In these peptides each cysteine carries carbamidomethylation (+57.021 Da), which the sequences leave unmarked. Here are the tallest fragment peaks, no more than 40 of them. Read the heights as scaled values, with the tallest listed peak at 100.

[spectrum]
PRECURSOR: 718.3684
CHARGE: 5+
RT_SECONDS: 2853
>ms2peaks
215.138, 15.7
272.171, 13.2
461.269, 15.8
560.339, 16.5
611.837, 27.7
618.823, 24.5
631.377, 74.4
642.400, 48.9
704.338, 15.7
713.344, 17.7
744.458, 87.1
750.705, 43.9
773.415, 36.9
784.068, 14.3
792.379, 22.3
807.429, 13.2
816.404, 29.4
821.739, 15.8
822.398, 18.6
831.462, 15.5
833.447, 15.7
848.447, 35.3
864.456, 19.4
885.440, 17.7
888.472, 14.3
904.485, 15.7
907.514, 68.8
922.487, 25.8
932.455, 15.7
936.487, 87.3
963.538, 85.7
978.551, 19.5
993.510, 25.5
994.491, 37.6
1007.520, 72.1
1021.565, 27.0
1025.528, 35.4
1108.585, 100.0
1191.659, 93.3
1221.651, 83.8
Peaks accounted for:
461.269: y5
560.339: y6
631.377: y7
744.458: y8
907.514: y9
978.551: y10
888.472: b8
1025.528: b9
618.823: b11²⁺
750.705: b19³⁺
821.739: b21³⁺
1108.585: y11-NH3
1221.651: y12-H2O
1007.520: b9-H2O
994.491: b17-H2O²⁺
Candidates: {"KVEAM[Oxidation]SIIHPNPWNKDEMLVNM[Oxidation]AYLAVVGGTK": "55%", "KVEAM[Oxidation]SIIHPNPWNKDEM[Oxidation]LVNMAYLAVVGGTK": "35%"}
The fragments leave the site open.
Protein: Alpha-1,4 glucan phosphorylase (PPAR00522_LOCUS10682, A0A7S0V133)
Protein positions: 463-494
Precursor neutral mass: 3586.806 Da

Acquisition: Species: Polytomella sp. SAG 198.80. Recorded for this sample: strain: SAG 198.80; material: cells; medium: HAP medium with acetate (1 gC/L); time: exponential growth phase. Proteins were proteolysed with trypsin. MS instrument: Q Exactive HF.